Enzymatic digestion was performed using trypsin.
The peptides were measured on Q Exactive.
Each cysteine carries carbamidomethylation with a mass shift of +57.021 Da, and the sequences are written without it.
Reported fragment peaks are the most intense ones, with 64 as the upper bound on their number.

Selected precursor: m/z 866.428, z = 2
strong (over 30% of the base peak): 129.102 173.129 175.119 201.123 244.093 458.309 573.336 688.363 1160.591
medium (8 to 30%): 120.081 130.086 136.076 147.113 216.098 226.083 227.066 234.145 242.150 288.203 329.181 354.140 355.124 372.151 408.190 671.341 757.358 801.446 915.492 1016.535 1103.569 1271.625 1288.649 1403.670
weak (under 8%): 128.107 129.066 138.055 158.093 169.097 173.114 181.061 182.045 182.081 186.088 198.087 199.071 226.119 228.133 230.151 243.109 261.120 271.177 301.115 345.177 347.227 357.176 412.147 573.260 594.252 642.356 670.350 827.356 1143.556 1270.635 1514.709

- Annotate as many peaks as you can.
  y1 +R (175.119) | y2 +L (288.203) | y4 +GL (458.309) | y5 +D (573.336) | y6 +N[Deamidated] (688.363) | y7 +L (801.446) | y8 +N (915.492) | y9 +T (1016.535) | y10 +S (1103.569) | y11 +G (1160.591) | y12 +Q (1288.649) | y13 +D (1403.670) | b2 +SI (201.123) | b3 +Q (329.181) | y1-NH3 (158.093) | y2-NH3 (271.177) | y6-H2O (670.350) | y6-NH3 (671.341) | y11-NH3 (1143.556) | y12-H2O (1270.635) | y12-NH3 (1271.625) | y14-NH3 (1514.709) | a2 (173.129) | int QG (186.088) | int TN-H2O (198.087) | int TN (216.098) | int NL (228.133) | int IQ (242.150) | int QD (244.093) | int DQG (301.115) | int IQD (357.176) | int QDQ (372.151)

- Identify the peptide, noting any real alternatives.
  SIQDQGSTNLN[Deamidated]DGLLR
P(correct): 99%

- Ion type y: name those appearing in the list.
  y1, y2, y4, y5, y6, y7, y8, y9, y10, y11, y12 and y13.

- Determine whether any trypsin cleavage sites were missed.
  No.